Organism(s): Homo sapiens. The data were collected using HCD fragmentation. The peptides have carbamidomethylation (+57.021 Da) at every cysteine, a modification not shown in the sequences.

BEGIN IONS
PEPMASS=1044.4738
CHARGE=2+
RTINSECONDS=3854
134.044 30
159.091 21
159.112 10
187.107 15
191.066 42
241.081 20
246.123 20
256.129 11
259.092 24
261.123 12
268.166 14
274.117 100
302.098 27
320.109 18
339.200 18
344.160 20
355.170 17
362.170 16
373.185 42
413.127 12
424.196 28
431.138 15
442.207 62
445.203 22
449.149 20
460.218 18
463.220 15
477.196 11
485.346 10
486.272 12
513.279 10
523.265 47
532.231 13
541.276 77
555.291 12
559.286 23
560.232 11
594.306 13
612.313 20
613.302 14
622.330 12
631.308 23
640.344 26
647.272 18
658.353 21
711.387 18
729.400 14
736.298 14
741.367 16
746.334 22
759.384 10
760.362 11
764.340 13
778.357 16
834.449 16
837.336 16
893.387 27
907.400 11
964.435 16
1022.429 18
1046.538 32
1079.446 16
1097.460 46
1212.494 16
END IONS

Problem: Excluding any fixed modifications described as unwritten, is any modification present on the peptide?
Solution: Nope.

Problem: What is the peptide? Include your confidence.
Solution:
1. SWVSVVAFDPYTTSVEEGD (99%)

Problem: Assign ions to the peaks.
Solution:
134.04: y1
191.07: y2
320.11: y3
449.15: y4
736.30: y7
837.34: y8
1097.46: y10
1212.49: y11
274.12: b2
373.19: b3
460.22: b4
559.29: b5
658.35: b6
729.40: b7
302.10: y3-H2O
431.14: y4-H2O
1079.45: y10-H2O
355.17: b3-H2O
442.21: b4-H2O
541.28: b5-H2O
640.34: b6-H2O
711.39: b7-H2O
246.12: a2
159.11: VS-CO internal
187.11: VS internal
241.08: EE-H2O internal
259.09: EE internal
261.12: PY internal
344.16: PYT-H2O internal
362.17: PYT internal
463.22: PYTT internal
477.20: DPYT internal
159.09: Imm-W

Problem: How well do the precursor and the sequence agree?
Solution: Taking 1044.4758 as the calculated m/z, the error equals -2.0 ppm.

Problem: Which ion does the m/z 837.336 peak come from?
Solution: Peak m/z 837.336 -> y8: the last 8 residues (TTSVEEGD), charge 1+.

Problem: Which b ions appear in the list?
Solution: b2, b3, b4, b5, b6 and b7.